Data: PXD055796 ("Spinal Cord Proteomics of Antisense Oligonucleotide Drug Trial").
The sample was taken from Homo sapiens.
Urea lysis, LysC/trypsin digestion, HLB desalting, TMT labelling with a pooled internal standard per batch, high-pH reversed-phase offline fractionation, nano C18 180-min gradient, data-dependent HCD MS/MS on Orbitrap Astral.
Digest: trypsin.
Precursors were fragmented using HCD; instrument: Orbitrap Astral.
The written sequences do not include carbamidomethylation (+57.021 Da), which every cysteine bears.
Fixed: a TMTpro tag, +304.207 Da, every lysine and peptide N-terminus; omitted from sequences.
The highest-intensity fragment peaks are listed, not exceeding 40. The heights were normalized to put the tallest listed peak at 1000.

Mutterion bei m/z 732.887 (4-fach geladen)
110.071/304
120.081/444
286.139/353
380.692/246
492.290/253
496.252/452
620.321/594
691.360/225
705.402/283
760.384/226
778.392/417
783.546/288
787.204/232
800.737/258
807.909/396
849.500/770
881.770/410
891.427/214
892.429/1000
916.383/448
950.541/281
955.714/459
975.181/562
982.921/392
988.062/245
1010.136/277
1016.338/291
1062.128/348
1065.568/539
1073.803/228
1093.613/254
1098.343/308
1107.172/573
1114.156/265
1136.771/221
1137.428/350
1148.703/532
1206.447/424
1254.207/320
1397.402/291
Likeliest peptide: DAEASNVLVGEVDFLDTPFIAFVR
Certainty: 90%
Modifications: only the fixed ones
Chemical formula: C128[13C]7H207N29[15N]2O41
Calculated mass: 2927.5241 Da
Bond coverage: 8 of 23
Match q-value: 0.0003
Source protein: Electrogenic sodium bicarbonate cotransporter 1 (SLC4A4, Q9Y6R1)
Taxon: Homo sapiens
Observed mass: 2927.519 Da
Residues the ladder does not order: D1-E3, V7-L15, P18-I20, A21-R24
Peak annotations:
* 492.290 = y4
* 849.500 = y7
* 950.541 = y8
* 1065.568 = y9
* 620.321 = b3
* 691.360 = b4
* 778.392 = b5
* 892.429 = b6
* 760.384 = b5-H2O
* 286.139 = VGE internal
* 120.081 = imm(F)